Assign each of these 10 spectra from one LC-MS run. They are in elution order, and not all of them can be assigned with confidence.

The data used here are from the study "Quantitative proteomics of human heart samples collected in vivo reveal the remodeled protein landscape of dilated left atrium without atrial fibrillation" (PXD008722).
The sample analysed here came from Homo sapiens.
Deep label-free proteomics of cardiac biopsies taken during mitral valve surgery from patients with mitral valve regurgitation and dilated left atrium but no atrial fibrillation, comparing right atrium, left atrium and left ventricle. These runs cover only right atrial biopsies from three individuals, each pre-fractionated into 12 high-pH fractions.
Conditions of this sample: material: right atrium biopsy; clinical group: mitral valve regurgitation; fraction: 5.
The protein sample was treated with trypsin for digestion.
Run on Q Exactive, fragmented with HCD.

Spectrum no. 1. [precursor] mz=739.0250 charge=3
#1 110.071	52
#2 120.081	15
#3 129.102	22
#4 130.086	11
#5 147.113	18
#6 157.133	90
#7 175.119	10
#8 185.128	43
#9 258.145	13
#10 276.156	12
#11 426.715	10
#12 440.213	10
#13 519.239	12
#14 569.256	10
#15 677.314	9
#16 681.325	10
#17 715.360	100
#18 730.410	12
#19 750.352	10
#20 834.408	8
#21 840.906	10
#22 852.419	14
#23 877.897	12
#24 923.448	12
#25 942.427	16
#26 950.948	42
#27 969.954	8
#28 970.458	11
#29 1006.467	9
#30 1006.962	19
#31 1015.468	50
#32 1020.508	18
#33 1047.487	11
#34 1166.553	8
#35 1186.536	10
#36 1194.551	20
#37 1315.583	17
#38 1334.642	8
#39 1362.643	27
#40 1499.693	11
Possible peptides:
1. ALEGYADRGNFPAHPVNEEK as its M+1 isotope [99%]
Elemental formula: C97H144N28O32
Theoretical neutral mass: 2213.0501 Da
Explained intensity: 91%
Backbone bonds with an ion: 11 of 19
Order not shown by the fragments: A1-L2, G4-Y5, A6-N10, P15-V16, N17-E18
Matched peaks:
m/z 110.071: immonium H
m/z 120.081: immonium F
m/z 129.102: y(1)-18
m/z 130.086: y(1)-17
m/z 147.113: y(1)
m/z 157.133: a(2)
m/z 185.128: b(2)
m/z 258.145: y(2)-18
m/z 276.156: y(2)
m/z 426.715: y(7)(2+)
m/z 440.213: int. PVNE
m/z 519.239: y(4)
m/z 569.256: int. PVNEE
m/z 677.314: y(18)(3+)
m/z 715.360: y(6)
m/z 750.352: b(14)(2+)
m/z 834.408: y(7)-18
m/z 840.906: y(15)(2+)
m/z 852.419: y(7)
m/z 923.448: y(8)
m/z 942.427: y(17)-17(2+)
m/z 950.948: y(17)(2+)
m/z 969.954: b(18)(2+)
m/z 970.458: b(18)(2+) isotope
m/z 1006.467: y(18)-18(2+)
m/z 1006.962: y(18)-17(2+)
m/z 1015.468: y(18)(2+)
m/z 1020.508: y(9)
m/z 1047.487: b(10)
m/z 1166.553: a(11)
m/z 1194.551: b(11)
m/z 1334.642: a(13)
m/z 1362.643: b(13)
m/z 1499.693: b(14)

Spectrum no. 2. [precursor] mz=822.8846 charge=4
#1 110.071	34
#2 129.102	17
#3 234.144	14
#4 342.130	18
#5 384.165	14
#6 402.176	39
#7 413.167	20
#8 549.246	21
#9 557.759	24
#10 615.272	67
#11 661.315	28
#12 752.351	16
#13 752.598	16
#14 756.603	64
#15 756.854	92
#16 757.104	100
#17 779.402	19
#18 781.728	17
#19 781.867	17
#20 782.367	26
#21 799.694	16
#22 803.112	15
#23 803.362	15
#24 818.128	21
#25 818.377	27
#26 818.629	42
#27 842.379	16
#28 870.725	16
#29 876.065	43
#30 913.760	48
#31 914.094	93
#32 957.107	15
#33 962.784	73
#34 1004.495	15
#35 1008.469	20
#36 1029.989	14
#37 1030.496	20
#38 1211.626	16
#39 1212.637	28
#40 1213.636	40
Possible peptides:
1. YTHFLTQHYDAKPQGRDDRYC[Carbamidomethyl]ESIMR as its M+1 isotope [90%]
Elemental formula: C142H211N43O44S2
Theoretical neutral mass: 3286.5036 Da
Explained intensity: 74%
Backbone bonds with an ion: 10 of 25
Order not shown by the fragments: H8-D10, A11-D17, R19-R26
Matched peaks:
m/z 110.071: immonium H
m/z 384.165: b(3)-18
m/z 402.176: b(3)
m/z 549.246: b(4)
m/z 557.759: y(8)(2+)
m/z 615.272: y(9)(2+)
m/z 661.315: y(16)(3+)
m/z 756.603: y(24)(4+)
m/z 756.854: y(24)(4+) isotope
m/z 757.104: y(24)(4+) 2nd isotope
m/z 781.867: y(25)(4+)
m/z 799.694: y(19)(3+)
m/z 818.128: precursor-18(4+)
m/z 818.377: precursor-17(4+)
m/z 818.629: precursor-17(4+) isotope
m/z 842.379: y(20)(3+)
m/z 876.065: y(21)(3+)
m/z 913.760: y(22)(3+)
m/z 914.094: y(22)(3+) isotope
m/z 962.784: y(23)(3+)
m/z 1008.469: y(24)(3+)
m/z 1029.989: b(17)(2+)
m/z 1030.496: b(17)(2+) isotope

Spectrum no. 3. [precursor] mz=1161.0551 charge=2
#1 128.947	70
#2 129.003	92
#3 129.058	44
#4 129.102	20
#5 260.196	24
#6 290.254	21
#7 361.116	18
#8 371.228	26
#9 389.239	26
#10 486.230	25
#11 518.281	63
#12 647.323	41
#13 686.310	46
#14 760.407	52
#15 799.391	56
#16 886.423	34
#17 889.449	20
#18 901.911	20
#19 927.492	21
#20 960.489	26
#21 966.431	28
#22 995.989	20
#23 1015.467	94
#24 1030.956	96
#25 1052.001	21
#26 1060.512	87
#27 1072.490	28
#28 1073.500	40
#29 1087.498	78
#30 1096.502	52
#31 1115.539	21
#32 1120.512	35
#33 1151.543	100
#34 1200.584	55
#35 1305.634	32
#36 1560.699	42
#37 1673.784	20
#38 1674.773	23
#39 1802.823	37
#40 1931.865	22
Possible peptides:
1. AEERAELSEGKC[Carbamidomethyl]AELEEELK as its M+1 isotope [99%]
Elemental formula: C95H158N26O39S
Theoretical neutral mass: 2319.0900 Da
Explained intensity: 81%
Backbone bonds with an ion: 17 of 19
Order not shown by the fragments: A1-E2, A5-E6
Matched peaks:
m/z 129.102: y(1)-18
m/z 260.196: y(2)
m/z 361.116: int. C[Carbamidomethyl]AE
m/z 371.228: y(3)-18
m/z 389.239: y(3)
m/z 486.230: b(4)
m/z 518.281: y(4)
m/z 647.323: y(5)
m/z 686.310: b(6)
m/z 760.407: y(6)
m/z 799.391: b(7)
m/z 886.423: b(8)
m/z 889.449: y(7)
m/z 901.911: b(16)(2+)
m/z 960.489: y(8)
m/z 966.431: b(17)(2+)
m/z 995.989: y(17)(2+)
m/z 1015.467: b(9)
m/z 1030.956: b(18)(2+)
m/z 1052.001: y(18)-17(2+)
m/z 1060.512: y(18)(2+)
m/z 1072.490: b(10)
m/z 1073.500: b(10) isotope
m/z 1087.498: b(19)(2+)
m/z 1120.512: y(9)
m/z 1151.543: precursor-18(2+)
m/z 1200.584: b(11)
m/z 1305.634: y(11)
m/z 1560.699: b(14)
m/z 1673.784: b(15)
m/z 1674.773: b(15) isotope
m/z 1802.823: b(16)
m/z 1931.865: b(17)

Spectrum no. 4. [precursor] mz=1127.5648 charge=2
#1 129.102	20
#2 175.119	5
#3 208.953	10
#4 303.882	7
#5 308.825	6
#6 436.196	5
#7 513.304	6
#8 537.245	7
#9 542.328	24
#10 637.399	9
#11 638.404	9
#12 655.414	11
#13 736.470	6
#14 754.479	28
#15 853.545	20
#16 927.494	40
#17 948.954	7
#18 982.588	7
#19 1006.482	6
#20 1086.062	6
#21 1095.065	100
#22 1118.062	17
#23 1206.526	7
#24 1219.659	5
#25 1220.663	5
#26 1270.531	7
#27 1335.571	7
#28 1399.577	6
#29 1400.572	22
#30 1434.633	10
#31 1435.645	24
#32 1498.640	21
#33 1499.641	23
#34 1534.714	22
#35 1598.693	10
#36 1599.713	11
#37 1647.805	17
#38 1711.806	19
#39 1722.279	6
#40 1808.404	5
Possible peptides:
1. LKDGKLVVEC[Carbamidomethyl]VM[Oxidation]NNVTC[Carbamidomethyl]TR as its M+2 isotope [85%]
Elemental formula: C92H162N28O31S3
Theoretical neutral mass: 2251.1123 Da
Explained intensity: 39%
Backbone bonds with an ion: 8 of 18
Order not shown by the fragments: L1-K5, C10-V15, C17-T18
Matched peaks:
m/z 175.119: y(1)
m/z 436.196: y(3)
m/z 537.245: y(4)
m/z 542.328: b(5)
m/z 637.399: b(6)-18
m/z 638.404: b(6)-18 isotope
m/z 655.414: b(6)
m/z 736.470: b(7)-18
m/z 754.479: b(7)
m/z 853.545: b(8)
m/z 982.588: b(9)
m/z 1206.526: y(10)-64
m/z 1270.531: y(10)
m/z 1335.571: y(11)-64
m/z 1399.577: y(11)
m/z 1400.572: y(11) isotope
m/z 1498.640: y(12)
m/z 1499.641: y(12) isotope

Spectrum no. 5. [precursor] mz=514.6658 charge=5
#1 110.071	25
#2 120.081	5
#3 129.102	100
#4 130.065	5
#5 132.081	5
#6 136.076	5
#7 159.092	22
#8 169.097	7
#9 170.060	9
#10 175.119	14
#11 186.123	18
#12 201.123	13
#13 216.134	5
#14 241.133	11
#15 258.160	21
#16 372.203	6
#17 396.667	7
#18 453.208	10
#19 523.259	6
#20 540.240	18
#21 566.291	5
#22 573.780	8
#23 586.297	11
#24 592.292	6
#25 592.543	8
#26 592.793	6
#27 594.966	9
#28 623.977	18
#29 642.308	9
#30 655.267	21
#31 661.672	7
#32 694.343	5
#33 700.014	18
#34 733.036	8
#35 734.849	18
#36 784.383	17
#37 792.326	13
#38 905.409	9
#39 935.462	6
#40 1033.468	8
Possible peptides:
1. GKWVDLSSKVGQHLQLHDSYDR as its M+1 isotope [99%]
Elemental formula: C113H174N34O35
Theoretical neutral mass: 2567.2881 Da
Explained intensity: 64%
Backbone bonds with an ion: 17 of 21
Order not shown by the fragments: G1-K2, S8-K9, G11-Q12, Y20-D21
Matched peaks:
m/z 110.071: immonium H
m/z 136.076: immonium Y
m/z 159.092: immonium W
m/z 169.097: b(2)-17
m/z 175.119: y(1)
m/z 186.123: b(2)
m/z 201.123: int. LS
m/z 216.134: int. SK
m/z 372.203: b(3)
m/z 396.667: y(6)(2+)
m/z 453.208: y(3)
m/z 523.259: y(13)(3+)
m/z 540.240: y(4)
m/z 573.780: y(9)(2+)
m/z 586.297: b(5)
m/z 594.966: y(15)(3+)
m/z 623.977: y(16)(3+)
m/z 642.308: y(10)(2+)
m/z 655.267: y(5)
m/z 661.672: y(17)(3+)
m/z 700.014: y(18)(3+)
m/z 733.036: y(19)(3+)
m/z 734.849: y(12)(2+)
m/z 784.383: y(13)(2+)
m/z 792.326: y(6)
m/z 905.409: y(7)
m/z 935.462: y(16)(2+)
m/z 1033.468: y(8)

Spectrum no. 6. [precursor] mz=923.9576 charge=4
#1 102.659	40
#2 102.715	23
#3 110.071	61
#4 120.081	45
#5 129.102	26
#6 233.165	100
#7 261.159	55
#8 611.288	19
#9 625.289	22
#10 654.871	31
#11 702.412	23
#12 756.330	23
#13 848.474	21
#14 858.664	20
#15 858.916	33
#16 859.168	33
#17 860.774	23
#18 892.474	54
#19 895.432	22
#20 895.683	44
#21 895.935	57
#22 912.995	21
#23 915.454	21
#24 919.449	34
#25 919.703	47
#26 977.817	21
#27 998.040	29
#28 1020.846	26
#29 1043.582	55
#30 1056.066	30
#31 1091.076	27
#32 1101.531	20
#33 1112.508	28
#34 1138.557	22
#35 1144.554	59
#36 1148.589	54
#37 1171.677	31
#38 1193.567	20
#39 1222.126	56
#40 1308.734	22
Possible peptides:
1. LFEENKGMYHFDADAVEHLHHKGNAVLQSQVK as its M+1 isotope [90%]
Elemental formula: C164H247N47O49S
Theoretical neutral mass: 3690.8001 Da
Explained intensity: 83%
Backbone bonds with an ion: 15 of 31
Order not shown by the fragments: E4-K6, G7-Y9, A13-D14, A15-V16, H18-H20, G23-V26, L27-K32
Matched peaks:
m/z 110.071: immonium H
m/z 120.081: immonium F
m/z 129.102: y(1)-18
m/z 233.165: a(2)
m/z 261.159: b(2)
m/z 625.289: b(10)(2+)
m/z 654.871: y(12)(2+)
m/z 702.412: y(6)
m/z 756.330: b(12)(2+)
m/z 848.474: y(15)(2+)
m/z 858.664: y(30)(4+)
m/z 858.916: y(30)(4+) isotope
m/z 859.168: y(30)(4+) 2nd isotope
m/z 860.774: y(23)(3+)
m/z 895.432: y(31)(4+)
m/z 895.683: y(31)(4+) isotope
m/z 895.935: y(31)(4+) 2nd isotope
m/z 912.995: y(16)(2+)
m/z 919.449: precursor-17(4+)
m/z 919.703: precursor-17(4+) isotope
m/z 977.817: y(26)(3+)
m/z 998.040: y(18)(2+)
m/z 1043.582: y(10)
m/z 1091.076: y(20)(2+)
m/z 1101.531: y(29)(3+)
m/z 1112.508: b(9)
m/z 1144.554: y(30)(3+)
m/z 1148.589: y(21)(2+)
m/z 1171.677: y(11)
m/z 1193.567: y(31)(3+)
m/z 1222.126: y(22)(2+)
m/z 1308.734: y(12)

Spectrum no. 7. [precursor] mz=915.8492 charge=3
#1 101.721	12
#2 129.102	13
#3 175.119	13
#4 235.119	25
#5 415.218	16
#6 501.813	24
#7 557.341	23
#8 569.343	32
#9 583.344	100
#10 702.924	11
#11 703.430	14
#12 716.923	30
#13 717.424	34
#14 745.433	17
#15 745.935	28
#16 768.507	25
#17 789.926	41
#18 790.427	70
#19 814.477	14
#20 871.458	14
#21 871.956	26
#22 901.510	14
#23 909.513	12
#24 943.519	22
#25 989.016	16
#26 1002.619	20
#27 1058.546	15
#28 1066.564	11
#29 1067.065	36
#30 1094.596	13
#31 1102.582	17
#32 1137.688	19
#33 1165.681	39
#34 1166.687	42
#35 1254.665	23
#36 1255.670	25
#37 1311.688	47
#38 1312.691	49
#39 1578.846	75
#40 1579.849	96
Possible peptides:
1. RVTVIKAPHYPGIGPVDESGIPTAIR as its M+2 isotope [90%]
Elemental formula: C124H203N35O35
Theoretical neutral mass: 2742.5181 Da
Explained intensity: 81%
Backbone bonds with an ion: 10 of 25
Order not shown by the fragments: R1-A7, P8-H9, P11-I13, P15-V16, S19-I21, P22-I25
Matched peaks:
m/z 175.119: y(1)
m/z 235.119: int. PH
m/z 501.813: b(9)(2+)
m/z 557.341: y(5)
m/z 583.344: b(10)(2+)
m/z 716.923: b(13)(2+)
m/z 717.424: b(13)(2+) isotope
m/z 745.433: b(14)(2+)
m/z 745.935: b(14)(2+) isotope
m/z 768.507: b(7)
m/z 789.926: y(16)(2+)
m/z 790.427: y(16)(2+) isotope
m/z 814.477: y(8)
m/z 871.458: y(17)(2+)
m/z 871.956: y(17)(2+) isotope
m/z 943.519: y(9)
m/z 1002.619: b(9)
m/z 1058.546: y(10)
m/z 1137.688: a(10)
m/z 1165.681: b(10)
m/z 1166.687: b(10) isotope
m/z 1254.665: y(12)
m/z 1255.670: y(12) isotope
m/z 1311.688: y(13)
m/z 1312.691: y(13) isotope
m/z 1578.846: y(16)
m/z 1579.849: y(16) isotope

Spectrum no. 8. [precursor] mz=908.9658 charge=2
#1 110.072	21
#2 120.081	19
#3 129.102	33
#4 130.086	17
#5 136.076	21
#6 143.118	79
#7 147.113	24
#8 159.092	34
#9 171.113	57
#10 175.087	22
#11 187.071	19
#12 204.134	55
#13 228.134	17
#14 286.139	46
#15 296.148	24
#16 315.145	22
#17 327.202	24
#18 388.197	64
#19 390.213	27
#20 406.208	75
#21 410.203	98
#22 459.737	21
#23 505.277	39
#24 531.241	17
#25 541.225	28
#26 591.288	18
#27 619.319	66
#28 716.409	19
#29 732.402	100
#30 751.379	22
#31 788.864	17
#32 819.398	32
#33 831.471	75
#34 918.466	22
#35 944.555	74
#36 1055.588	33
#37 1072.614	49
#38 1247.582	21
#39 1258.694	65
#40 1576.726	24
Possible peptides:
1. GLSDGEWQLVLNVW[Oxidation]GK [75%]
Matched peaks:
m/z 129.102: y(1)-18
m/z 130.086: y(1)-17
m/z 143.118: a(2)
m/z 147.113: y(1)
m/z 159.092: immonium W
m/z 171.113: b(2)
m/z 187.071: int. GE
m/z 204.134: y(2)
m/z 228.134: int. LN
m/z 315.145: int. WQ
m/z 327.202: int. VLN
m/z 388.197: y(3)-18
m/z 406.208: y(3)
m/z 505.277: y(4)
m/z 541.225: b(6)-18
m/z 619.319: y(5)
m/z 732.402: y(6)
m/z 831.471: y(7)
m/z 944.555: y(8)
m/z 1055.588: y(9)-17
m/z 1072.614: y(9)
m/z 1258.694: y(10)

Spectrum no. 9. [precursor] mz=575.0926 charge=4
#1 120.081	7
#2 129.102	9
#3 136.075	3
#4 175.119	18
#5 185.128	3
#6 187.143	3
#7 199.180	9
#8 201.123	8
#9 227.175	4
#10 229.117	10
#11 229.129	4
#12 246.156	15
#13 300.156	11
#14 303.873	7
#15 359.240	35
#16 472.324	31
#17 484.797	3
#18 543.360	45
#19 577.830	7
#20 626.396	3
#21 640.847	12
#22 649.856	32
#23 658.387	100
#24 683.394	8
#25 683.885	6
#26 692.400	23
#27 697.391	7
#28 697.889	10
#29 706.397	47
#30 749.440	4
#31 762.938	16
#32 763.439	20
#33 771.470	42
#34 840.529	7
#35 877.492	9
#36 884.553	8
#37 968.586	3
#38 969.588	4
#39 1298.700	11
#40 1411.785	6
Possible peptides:
1. KRLVETLQADSGLLLDALLAR as its M+2 isotope [99%]
Elemental formula: C101H179N29O31
Theoretical neutral mass: 2294.3322 Da
Explained intensity: 87%
Backbone bonds with an ion: 13 of 20
Order not shown by the fragments: K1-E5, T6-L7, A9-D10, S11-G12
Matched peaks:
m/z 175.119: y(1)
m/z 185.128: int. AL
m/z 199.180: int. LL-28
m/z 201.123: int. VE-28
m/z 227.175: int. LL
m/z 229.117: int. VE
m/z 229.129: y(2)-17
m/z 246.156: y(2)
m/z 300.156: int. LDA
m/z 359.240: y(3)
m/z 472.324: y(4)
m/z 484.797: b(8)(2+)
m/z 543.360: y(5)
m/z 577.830: b(10)(2+)
m/z 626.396: b(5)
m/z 640.847: b(12)-18(2+)
m/z 649.856: b(12)(2+)
m/z 658.387: y(6)
m/z 697.391: b(13)-18(2+)
m/z 697.889: b(13)-17(2+)
m/z 706.397: b(13)(2+)
m/z 762.938: b(14)(2+)
m/z 763.439: b(14)(2+) isotope
m/z 771.470: y(7)
m/z 840.529: b(7)
m/z 884.553: y(8)
m/z 968.586: b(8)
m/z 969.588: b(8) isotope
m/z 1298.700: b(12)
m/z 1411.785: b(13)

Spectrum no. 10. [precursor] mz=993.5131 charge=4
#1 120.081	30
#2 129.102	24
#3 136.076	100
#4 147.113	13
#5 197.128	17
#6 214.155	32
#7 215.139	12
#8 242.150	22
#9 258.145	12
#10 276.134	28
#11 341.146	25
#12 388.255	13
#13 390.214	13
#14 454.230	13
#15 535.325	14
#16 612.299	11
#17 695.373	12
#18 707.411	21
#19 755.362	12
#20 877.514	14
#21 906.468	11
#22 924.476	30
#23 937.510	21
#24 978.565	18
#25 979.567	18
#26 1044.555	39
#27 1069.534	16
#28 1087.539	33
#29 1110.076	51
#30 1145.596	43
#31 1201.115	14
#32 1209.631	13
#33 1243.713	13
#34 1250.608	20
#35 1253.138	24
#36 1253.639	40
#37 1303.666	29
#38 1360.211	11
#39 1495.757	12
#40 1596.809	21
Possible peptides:
1. QLPQDLGTAYYLTSQAMVDNLALRDGQEGITAFLQK as its M+2 isotope [90%]
Elemental formula: C175H278N46O57S
Theoretical neutral mass: 3967.9990 Da
Explained intensity: 85%
Backbone bonds with an ion: 17 of 35
Order not shown by the fragments: Q1-L2, P3-L6, G7-A9, V18-D19, N20-E28, G29-I30, T31-A32, L34-Q35
Matched peaks:
m/z 120.081: immonium F
m/z 129.102: y(1)-18
m/z 136.076: immonium Y
m/z 147.113: y(1)
m/z 197.128: int. LT-18
m/z 214.155: a(2)
m/z 215.139: int. LT
m/z 242.150: b(2)
m/z 258.145: y(2)-17
m/z 341.146: int. PQD
m/z 388.255: y(3)
m/z 454.230: int. LPQD
m/z 535.325: y(4)
m/z 612.299: int. PQDLGT
m/z 695.373: b(6)
m/z 707.411: y(6)
m/z 877.514: y(8)
m/z 906.468: b(9)-18
m/z 924.476: b(9)
m/z 937.510: y(17)(2+)
m/z 1044.555: y(19)(2+)
m/z 1069.534: b(10)-18
m/z 1087.539: b(10)
m/z 1110.076: y(20)(2+)
m/z 1145.596: y(21)(2+)
m/z 1201.115: y(22)-17(2+)
m/z 1209.631: y(22)(2+)
m/z 1250.608: b(11)
m/z 1253.138: y(23)(2+)
m/z 1253.639: y(23)(2+) isotope
m/z 1303.666: y(24)(2+)
m/z 1360.211: y(25)(2+)